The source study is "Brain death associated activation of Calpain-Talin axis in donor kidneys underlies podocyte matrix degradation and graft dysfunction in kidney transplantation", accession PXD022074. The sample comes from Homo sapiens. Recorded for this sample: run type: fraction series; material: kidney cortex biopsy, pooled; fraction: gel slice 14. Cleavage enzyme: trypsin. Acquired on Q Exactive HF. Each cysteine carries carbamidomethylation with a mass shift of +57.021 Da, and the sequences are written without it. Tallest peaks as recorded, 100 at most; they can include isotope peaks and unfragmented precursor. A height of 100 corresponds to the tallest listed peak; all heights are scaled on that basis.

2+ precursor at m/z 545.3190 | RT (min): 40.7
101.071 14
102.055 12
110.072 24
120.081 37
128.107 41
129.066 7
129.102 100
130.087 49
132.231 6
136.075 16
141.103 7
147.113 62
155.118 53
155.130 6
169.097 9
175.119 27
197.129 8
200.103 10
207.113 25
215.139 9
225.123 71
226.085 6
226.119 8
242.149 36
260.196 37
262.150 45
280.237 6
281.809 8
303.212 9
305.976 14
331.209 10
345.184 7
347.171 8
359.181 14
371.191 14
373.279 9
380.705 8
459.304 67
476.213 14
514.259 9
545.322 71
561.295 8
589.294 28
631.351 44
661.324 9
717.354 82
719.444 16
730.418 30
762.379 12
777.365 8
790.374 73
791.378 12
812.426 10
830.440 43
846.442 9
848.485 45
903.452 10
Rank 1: [Delta:H(2)C(2)]-SKEFAQIIK
P(correct): 75%
Next best: something else, 25%
Measured neutral mass: 1088.623 Da
Matched peaks: 147.113 [y1+], 260.196 [y2+], 373.279 [y3+], 719.444 [y6+], 848.485 [y7+], 242.149 [b2+], 371.191 [b3+], 589.294 [b5+], 717.354 [b6+], 359.181 [b6++], 830.440 [b7+], 129.102 [y1-H2O+], 130.087 [y1-NH3+], 225.123 [b2-NH3+], 812.426 [b7-H2O+], 200.103 [internal-AQ], 347.171 [internal-FAQ], 476.213 [internal-EFAQ], 101.071 [Q immonium], 102.055 [E immonium], 120.081 [F immonium]